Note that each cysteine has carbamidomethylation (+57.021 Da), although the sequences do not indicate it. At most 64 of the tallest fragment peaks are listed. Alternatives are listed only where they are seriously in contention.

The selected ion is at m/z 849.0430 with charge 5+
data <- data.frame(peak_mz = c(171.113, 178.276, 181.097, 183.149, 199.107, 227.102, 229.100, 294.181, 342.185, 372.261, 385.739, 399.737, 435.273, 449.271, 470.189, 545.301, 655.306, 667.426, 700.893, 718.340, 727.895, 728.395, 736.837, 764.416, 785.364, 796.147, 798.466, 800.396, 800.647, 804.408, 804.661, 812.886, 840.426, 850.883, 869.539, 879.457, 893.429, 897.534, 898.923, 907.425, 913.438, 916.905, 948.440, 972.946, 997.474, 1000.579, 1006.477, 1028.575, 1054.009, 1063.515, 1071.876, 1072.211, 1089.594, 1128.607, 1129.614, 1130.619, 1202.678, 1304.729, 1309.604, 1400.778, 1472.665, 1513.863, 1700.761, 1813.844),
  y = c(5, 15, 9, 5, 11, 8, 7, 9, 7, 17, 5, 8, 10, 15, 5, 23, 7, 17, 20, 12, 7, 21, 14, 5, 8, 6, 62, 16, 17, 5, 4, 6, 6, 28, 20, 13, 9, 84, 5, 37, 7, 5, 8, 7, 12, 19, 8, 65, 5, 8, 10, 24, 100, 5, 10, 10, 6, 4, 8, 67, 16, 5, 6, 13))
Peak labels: 372.261 -> y(3) +PKK, 879.457 -> y(8), 1089.594 -> y(10) +PL, 545.301 -> y(10)++, 1202.678 -> y(11) +I, 1400.778 -> y(13) +PT, 700.893 -> y(13)++, 1513.863 -> y(14) +L, 1071.876 -> y(30)+++, 667.426 -> b(7), 798.466 -> b(8) +M, 399.737 -> b(8)++, 897.534 -> b(9) +V, 449.271 -> b(9)++, 1028.575 -> b(10) +M, 869.539 -> a(9), 1000.579 -> a(10), 171.113 -> internal PT-CO, 181.097 -> internal PT-H2O, 199.107 -> internal PT, 227.102 -> internal PE, 229.100 -> internal MP, 342.185 -> internal PML, 470.189 -> internal PEGAD, 1072.211 -> y(30)+++ M+1
Peptide: LLRAGGVMVMPEGADTVSRPSPDYPMLPTIPLSAFSDPKK, probability 90%
Modified residues: none
Elemental formula: C189H306N48O56S3
Mass error: +1.2 ppm
Explained intensity: 62%
Bond coverage: 10 of 39
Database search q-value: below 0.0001
Stretches of unproven order: L1-V7, P11-M26, P28-T29, P31-L32, S33-D37, P38-K40

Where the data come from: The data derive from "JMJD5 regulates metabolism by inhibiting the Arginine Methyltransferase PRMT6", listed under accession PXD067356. Species in the dataset: Homo sapiens and Mus musculus. The study asks how the dioxygenase JMJD5 acts on its targets and identifies arginine hydroxylation of ISY1, which then inhibits PRMT6. These runs analyse ISY1 in the presence of wild-type or catalytically dead JMJD5, in triplicate, presumably to detect the JMJD5-dependent hydroxylation. The proteins underwent trypsin digestion. Measured on Orbitrap Fusion Lumos (HCD).